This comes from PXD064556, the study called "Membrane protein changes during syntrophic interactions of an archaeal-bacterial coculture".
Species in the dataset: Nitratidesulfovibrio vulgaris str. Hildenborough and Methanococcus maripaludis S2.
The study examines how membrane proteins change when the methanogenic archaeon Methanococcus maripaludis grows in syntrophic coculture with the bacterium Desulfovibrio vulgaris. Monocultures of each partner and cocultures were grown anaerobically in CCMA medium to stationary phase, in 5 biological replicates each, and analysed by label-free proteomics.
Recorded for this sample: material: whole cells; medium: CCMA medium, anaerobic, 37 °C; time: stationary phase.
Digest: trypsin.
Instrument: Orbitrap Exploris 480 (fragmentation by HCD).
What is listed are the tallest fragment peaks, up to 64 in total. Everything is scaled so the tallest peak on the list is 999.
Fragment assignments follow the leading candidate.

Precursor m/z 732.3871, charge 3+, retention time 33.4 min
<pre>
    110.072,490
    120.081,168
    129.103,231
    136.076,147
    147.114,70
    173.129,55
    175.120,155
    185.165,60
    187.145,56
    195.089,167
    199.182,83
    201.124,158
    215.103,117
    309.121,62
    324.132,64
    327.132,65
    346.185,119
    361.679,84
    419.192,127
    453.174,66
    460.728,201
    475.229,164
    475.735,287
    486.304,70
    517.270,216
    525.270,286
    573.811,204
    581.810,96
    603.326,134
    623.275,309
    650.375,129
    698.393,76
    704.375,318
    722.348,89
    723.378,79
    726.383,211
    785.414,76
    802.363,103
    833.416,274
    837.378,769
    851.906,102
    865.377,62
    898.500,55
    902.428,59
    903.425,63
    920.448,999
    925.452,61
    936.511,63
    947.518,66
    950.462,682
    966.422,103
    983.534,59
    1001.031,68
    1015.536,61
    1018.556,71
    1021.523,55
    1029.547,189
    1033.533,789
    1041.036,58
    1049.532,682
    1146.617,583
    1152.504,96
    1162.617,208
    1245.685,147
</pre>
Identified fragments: y1 175.120; y3 346.185; y4 475.229; y5 603.326; y6 704.375; y7 833.416; y8 920.448; y8++ 460.728; y9 1033.533; y9++ 517.270; y10 1146.617; y10++ 573.811; y11 1245.685; y17++ 936.511; y18++ 1001.031; y19++ 1029.547; b2 195.089; b3 324.132; b4 453.174; b7 722.348; b7++ 361.679; b8 837.378; b8++ 419.192; b9 950.462; b9++ 475.735; b10 1049.532; b10++ 525.270; b11 1162.617; b11++ 581.810; y8-NH3 903.425; prec-H2O+++ 726.383; int(LS-CO) 173.129; int(LS) 201.124; int(VD) 215.103; imm H 110.072
Top candidate: HGEEGIVDLVILSETKEGNR, probability 99%
Error: +7.5 ppm | Intensity explained: 78% | Precursor neutral mass: 2194.139 Da